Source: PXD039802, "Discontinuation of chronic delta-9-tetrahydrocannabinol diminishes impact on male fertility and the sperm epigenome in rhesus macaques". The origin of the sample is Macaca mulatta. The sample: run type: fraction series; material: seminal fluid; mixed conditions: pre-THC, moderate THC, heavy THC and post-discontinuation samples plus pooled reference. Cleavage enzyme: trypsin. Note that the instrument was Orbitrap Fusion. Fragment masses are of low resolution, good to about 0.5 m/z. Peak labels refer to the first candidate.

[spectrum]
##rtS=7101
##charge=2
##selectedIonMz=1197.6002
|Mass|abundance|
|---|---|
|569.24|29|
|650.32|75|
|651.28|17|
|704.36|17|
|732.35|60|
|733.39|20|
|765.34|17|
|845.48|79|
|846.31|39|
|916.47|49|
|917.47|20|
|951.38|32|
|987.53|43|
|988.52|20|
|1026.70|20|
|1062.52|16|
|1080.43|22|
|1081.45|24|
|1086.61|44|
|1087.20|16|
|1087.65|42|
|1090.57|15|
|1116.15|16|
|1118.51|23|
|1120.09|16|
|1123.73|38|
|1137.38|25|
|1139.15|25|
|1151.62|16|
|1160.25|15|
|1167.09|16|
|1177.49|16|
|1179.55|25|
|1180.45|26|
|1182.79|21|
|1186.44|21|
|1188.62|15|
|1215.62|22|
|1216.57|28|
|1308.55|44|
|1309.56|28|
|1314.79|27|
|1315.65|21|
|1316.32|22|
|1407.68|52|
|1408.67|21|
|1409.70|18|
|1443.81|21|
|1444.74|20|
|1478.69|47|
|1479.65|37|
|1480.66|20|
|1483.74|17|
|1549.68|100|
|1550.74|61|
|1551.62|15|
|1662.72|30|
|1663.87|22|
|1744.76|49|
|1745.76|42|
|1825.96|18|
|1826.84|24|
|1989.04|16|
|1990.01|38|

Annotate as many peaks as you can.
569.24 is b2, 650.32 is y5, 651.28 is y5 M+1, 704.36 is a3, 732.35 is b3, 733.39 is b3 M+1, 765.34 is y6, 845.48 is b4, 846.31 is b4 M+1, 916.47 is b5, 917.47 is b5 M+1, 951.38 is y7, 987.53 is b6, 988.52 is b6 M+1, 1062.52 is y8-H2O, 1080.43 is y8, 1086.61 is b7, 1179.55 is y9, 1188.62 is prec-H2O^2, 1215.62 is b8, 1308.55 is y10, 1309.56 is y10 M+1, 1314.79 is b9, 1315.65 is b9 M+1, 1407.68 is y11, 1408.67 is y11 M+1, 1443.81 is b10, 1444.74 is b10 M+1, 1478.69 is y12, 1479.65 is y12 M+1, 1549.68 is y13, 1550.74 is y13 M+1, 1662.72 is y14, 1663.87 is y14 M+1, 1744.76 is b12, 1745.76 is b12 M+1, 1825.96 is y15, 1826.84 is y15 M+1, 1989.04 is y16

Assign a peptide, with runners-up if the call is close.
(tmtpro)-TYYIAAVEVEWDYSPQR, probability 99%

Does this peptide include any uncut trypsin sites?
The peptide contains none.

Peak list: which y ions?
y5, y6, y7, y8, y9, y10, y11, y12, y13, y14, y15 and y16.